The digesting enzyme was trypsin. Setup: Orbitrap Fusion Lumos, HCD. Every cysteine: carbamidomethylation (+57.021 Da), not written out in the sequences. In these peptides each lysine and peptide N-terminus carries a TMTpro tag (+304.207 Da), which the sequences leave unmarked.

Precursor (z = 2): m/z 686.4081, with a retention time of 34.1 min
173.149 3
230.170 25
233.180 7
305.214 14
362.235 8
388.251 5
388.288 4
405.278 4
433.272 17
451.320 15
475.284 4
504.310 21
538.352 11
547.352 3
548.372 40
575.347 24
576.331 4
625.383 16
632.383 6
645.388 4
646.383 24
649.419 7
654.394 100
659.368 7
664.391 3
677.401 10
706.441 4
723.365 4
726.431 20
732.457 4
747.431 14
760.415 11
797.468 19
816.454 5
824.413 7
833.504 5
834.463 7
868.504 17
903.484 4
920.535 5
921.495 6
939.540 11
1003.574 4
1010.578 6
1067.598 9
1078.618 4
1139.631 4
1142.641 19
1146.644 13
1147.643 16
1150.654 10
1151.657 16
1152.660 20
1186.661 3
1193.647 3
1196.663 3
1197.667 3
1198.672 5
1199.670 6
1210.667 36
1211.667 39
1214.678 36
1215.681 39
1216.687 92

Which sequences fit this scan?
* GAAAATSSK, 0.99

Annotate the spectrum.
451.320 is y1, 538.352 is y2, 625.383 is y3, 726.431 is y4, 797.468 is y5, 868.504 is y6, 939.540 is y7, 1010.578 is y8, 362.235 is b1, 433.272 is b2, 504.310 is b3, 575.347 is b4, 646.383 is b5, 747.431 is b6, 834.463 is b7, 921.495 is b8, 816.454 is b7-18, 903.484 is b8-18, 405.278 is a2, 547.352 is a4, 677.401 is precursor-18(2+), 305.214 is tag ion

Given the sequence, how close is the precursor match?
Theoretical m/z = 686.4080, thus error = +0.1 ppm.

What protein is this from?
Leydig cell tumor 10 kDa protein homolog (C19orf53, Q9UNZ5), residues 88 to 96.

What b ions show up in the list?
b1, b2, b3, b4, b5, b6, b7 and b8.